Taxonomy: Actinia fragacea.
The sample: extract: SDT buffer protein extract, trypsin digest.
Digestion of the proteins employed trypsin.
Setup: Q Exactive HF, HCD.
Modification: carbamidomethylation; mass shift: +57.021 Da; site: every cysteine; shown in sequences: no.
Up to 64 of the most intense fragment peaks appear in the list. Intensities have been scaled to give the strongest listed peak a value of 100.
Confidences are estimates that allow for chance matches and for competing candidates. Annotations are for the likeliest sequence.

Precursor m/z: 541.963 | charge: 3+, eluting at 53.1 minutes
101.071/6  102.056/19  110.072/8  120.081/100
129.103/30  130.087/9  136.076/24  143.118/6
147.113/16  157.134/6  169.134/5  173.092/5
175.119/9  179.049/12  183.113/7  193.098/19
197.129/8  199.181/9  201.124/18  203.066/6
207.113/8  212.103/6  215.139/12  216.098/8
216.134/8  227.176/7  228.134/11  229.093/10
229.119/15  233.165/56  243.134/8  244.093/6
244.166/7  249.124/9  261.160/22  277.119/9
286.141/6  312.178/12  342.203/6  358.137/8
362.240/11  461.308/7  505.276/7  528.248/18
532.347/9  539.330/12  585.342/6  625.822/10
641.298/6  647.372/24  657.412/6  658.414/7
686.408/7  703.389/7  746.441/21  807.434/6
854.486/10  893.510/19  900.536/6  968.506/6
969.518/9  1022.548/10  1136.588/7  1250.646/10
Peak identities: [(147.11, "y1 +K"), (362.24, "y3 +SK"), (461.31, "y4 +V"), (532.35, "y5 +A"), (647.37, "y6 +D"), (746.44, "y7 +V"), (893.51, "y8 +F"), (1022.55, "y9 +E"), (1136.59, "y10 +N"), (1250.65, "y11 +N"), (625.82, "y11(2+)"), (261.16, "b2 +LF"), (129.10, "y1-18"), (130.09, "y1-17"), (233.17, "a2"), (216.10, "int(NE-28)"), (216.13, "int(SK)"), (228.13, "int(IN)"), (229.09, "int(NN)"), (244.09, "int(NE)"), (249.12, "int(EF-28)"), (277.12, "int(EF)"), (286.14, "int(VDA)"), (358.14, "int(NNE)"), (102.06, "imm(E)"), (120.08, "imm(F)")]
Top hit: LFINNEFVDAVSKK
Confidence in the match: 0.99
Modified residues: none
Molecular formula: C75H118N18O22
Calculated mass: 1622.8668 Da
Observed mass: 1622.867 Da
Stretches of unproven order: L1-F2, S12-K13